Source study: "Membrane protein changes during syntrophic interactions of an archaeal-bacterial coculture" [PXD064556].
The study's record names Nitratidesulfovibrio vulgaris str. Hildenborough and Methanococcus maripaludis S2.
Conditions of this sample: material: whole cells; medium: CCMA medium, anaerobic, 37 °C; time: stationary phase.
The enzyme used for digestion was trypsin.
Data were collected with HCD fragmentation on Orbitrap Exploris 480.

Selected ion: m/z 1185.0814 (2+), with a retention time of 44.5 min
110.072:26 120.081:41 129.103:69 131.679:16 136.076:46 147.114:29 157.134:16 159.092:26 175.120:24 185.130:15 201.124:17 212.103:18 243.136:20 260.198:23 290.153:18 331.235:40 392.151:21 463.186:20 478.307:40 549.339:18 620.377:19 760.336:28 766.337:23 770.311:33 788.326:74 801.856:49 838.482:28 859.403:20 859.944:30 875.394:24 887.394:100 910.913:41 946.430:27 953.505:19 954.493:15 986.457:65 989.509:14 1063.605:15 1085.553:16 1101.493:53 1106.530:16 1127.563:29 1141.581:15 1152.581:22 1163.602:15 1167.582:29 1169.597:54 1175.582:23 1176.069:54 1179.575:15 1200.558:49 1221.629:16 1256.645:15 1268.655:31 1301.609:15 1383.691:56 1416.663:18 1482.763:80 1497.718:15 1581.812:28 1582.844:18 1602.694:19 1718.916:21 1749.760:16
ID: DFEASTHVVDVTDDAFAAFALK
Assignment confidence: near certain, 99%
Lower-ranked matches: none
Modified residues: none
Formula: C107H157N25O36
Precursor error: +10.9 ppm
Cleavages seen: 19 of 21
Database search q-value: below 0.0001
From protein: Lipoprotein, putative (DVU_2497, Q728V5)
Position in protein: 119-140
Precursor neutral mass: 2368.148 Da
Order taken from the database: F2-E3, S5-T6
Marked peaks: b8 887.394, y14 1482.763, b7 788.326, y1-H2O 129.103, b9 986.457, y13 1383.691, y11 1169.597, p-H2O^2+ 1176.069, b10 1101.493, b11 1200.558, b15^2+ 801.856, b17^2+ 910.913, Imm-F 120.081, y4 478.307, y3 331.235, b7-H2O 770.311, y12 1268.655, y16^2+ 859.944, y1 147.114, y21^2+ 1127.563, y15 1581.812, a7 760.336, y8 838.482, b18^2+ 946.430, Imm-H 110.072, b16^2+ 875.394, b14^2+ 766.337, y2 260.198, y11-NH3 1152.581, b3 392.151, y16 1718.916, b4 463.186, a8 859.403, y9 953.505, b15 1602.694, y6 620.377, y5 549.339, AFA internal 290.153, b13 1416.663, VT internal 201.124, b16 1749.760, AL-CO internal 157.134, AL internal 185.130, b12 1301.609, y19^2+ 989.509